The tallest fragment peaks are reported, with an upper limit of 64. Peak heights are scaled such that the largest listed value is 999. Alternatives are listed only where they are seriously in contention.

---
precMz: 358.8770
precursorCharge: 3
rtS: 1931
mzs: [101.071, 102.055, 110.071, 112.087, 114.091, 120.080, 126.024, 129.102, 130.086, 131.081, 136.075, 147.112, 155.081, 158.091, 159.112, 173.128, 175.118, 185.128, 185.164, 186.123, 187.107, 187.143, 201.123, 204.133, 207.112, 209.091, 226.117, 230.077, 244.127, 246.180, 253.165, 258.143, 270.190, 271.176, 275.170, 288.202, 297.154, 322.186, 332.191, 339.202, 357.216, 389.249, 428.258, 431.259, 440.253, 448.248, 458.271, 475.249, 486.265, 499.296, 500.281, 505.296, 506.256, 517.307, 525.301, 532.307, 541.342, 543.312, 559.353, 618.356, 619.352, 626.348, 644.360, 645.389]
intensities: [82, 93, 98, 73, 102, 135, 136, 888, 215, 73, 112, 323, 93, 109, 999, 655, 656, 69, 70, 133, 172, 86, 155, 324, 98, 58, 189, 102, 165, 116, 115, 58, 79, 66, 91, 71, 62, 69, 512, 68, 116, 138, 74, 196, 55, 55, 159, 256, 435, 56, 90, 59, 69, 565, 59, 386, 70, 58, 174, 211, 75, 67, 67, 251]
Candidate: SVDKITVGAGK
Confidence: firm, 99%
Modified residues: none | Calculated monoisotopic mass: 1073.6081 Da | Mass error: +1.0 ppm | Explained intensity: 42% | Backbone bonds with an ion: 8 of 10 | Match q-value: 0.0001 | Protein: Branched-chain-amino-acid aminotransferase (ilvE, Q9KVV9) | Position in protein: 274-284 | Order not shown by the fragments: S1-V2, D3-K4
Peak assignments:
- y1-H2O, 129.102
- y1-NH3, 130.086
- y1, 147.112
- a2, 159.112
- y2-H2O, 186.123
- b2, 187.107
- y2, 204.133
- y3-NH3, 258.143
- y3, 275.170
- y4, 332.191
- y5, 431.259
- b5-H2O, 525.301
- y6, 532.307
- b5, 543.312
- b6-H2O, 626.348
- b6, 644.360
- y7, 645.389

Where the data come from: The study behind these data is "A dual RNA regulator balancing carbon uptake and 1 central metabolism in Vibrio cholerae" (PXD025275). Species sampled: Vibrio cholerae O1 biovar El Tor str. N16961. Conditions of this sample: material: cell lysate immunoprecipitate; genotype: wild type with SPA-tagged vcdP over-expression plasmid; treatment: anti-FLAG pull-down; medium: LB; time: mid-log phase. Enzyme: trypsin. Instrument used: Q Exactive Plus. Fragmentation used: HCD.